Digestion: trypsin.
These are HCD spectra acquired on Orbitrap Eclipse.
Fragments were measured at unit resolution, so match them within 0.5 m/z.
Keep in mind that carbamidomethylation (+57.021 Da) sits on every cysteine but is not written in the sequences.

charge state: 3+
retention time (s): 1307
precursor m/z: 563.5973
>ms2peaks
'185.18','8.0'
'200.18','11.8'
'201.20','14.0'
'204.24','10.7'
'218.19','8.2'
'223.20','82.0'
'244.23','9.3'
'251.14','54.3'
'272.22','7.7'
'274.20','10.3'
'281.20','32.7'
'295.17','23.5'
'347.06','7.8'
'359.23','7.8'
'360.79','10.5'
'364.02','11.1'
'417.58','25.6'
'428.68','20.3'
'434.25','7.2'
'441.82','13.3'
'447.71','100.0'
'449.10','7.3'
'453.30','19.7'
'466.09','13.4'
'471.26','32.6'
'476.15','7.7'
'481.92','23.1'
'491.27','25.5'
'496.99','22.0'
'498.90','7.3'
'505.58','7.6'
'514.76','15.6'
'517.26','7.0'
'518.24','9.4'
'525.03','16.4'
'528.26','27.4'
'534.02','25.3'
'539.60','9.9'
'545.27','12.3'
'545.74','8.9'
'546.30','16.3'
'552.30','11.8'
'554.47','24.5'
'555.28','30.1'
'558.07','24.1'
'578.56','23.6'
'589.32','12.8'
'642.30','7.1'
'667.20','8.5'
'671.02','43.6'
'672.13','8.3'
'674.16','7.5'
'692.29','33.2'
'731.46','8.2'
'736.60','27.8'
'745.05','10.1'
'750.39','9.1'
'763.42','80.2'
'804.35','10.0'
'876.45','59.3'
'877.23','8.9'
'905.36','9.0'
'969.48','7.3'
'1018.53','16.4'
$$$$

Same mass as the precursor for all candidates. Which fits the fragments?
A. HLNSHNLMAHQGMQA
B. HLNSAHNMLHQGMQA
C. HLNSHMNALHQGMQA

HLNSHMNALHQGMQA, labeled C.

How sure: 99%
Peak assignments: y2 +QA = 218.19; y9 = 969.48; b2 +HL = 251.14; b5 +NSH = 589.32; b5^2+ = 295.17; b6^2+ +M = 360.79; b7^2+ +N = 417.58; b8 +A = 905.36; b8^2+ = 453.30; b9 +L = 1018.53; b10^2+ +H = 578.56; b11^2+ +Q = 642.30; b12^3+ +G = 447.71; b13^2+ +M = 736.60; y5-NH3 = 517.26; y9-H2O^2+ = 476.15; b3-H2O = 347.06; b4-H2O = 434.25; a2 = 223.20; b11^3+ or y8^2+ = 428.68; y5 or b14^3+ = 534.02; b12^2+ or y6 = 671.02